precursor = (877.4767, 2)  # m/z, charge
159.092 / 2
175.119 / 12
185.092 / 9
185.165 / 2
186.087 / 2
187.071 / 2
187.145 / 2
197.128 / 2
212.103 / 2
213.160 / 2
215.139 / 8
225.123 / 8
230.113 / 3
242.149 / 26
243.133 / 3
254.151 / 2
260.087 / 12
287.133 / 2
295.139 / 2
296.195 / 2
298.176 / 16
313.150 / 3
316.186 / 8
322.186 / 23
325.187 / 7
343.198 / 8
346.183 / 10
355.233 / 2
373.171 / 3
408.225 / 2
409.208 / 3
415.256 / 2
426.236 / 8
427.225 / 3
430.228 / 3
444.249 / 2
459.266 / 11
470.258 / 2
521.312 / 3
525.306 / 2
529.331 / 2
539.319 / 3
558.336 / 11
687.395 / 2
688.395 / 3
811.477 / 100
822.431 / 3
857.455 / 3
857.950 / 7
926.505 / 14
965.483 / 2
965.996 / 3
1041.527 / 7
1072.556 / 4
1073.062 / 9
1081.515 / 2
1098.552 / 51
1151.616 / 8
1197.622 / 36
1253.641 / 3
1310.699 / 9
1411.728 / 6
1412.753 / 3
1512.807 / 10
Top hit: LQTTLVGDDPGVVLGNR
Confidence: high
Mods: none; Formula: C75H128N22O26; Calculated monoisotopic mass: 1752.9370 Da; Precursor error: +1.0 ppm; Share of listed intensity explained: 73%; Protein match: histidine kinase (SPO0163, Q5LWV8); Location: 445-461; Residues whose order the peaks leave open: L1-Q2, P10-V12, G15-N16
Fragment ions: y1 at 175.119; internal-LV-28 at 185.165; internal-TL-28 at 187.145; internal-TL-18 at 197.128; internal-QT-18 at 212.103; internal-LV at 213.160; internal-TL at 215.139; b2-17 at 225.123; internal-QT at 230.113; b2 at 242.149; internal-PGV at 254.151; internal-TTL-18 at 298.176; internal-TTL at 316.186; b3-18 at 325.187; b3 at 343.198; y3 at 346.183; internal-TTLV at 415.256; b4-18 at 426.236; b4 at 444.249; y4 at 459.266; b5-18 at 539.319; y5 at 558.336; y8 at 811.477; y9 at 926.505; y10 at 1041.527; y11-17 at 1081.515; y11 at 1098.552; y12 at 1197.622; y13 at 1310.699; y15 at 1512.807

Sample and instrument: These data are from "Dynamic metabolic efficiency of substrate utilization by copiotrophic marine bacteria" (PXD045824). Species in the dataset: Alteromonas macleodii and Ruegeria pomeroyi DSS-3. Peptides were produced with trypsin as the protease. MS instrument: Orbitrap Fusion.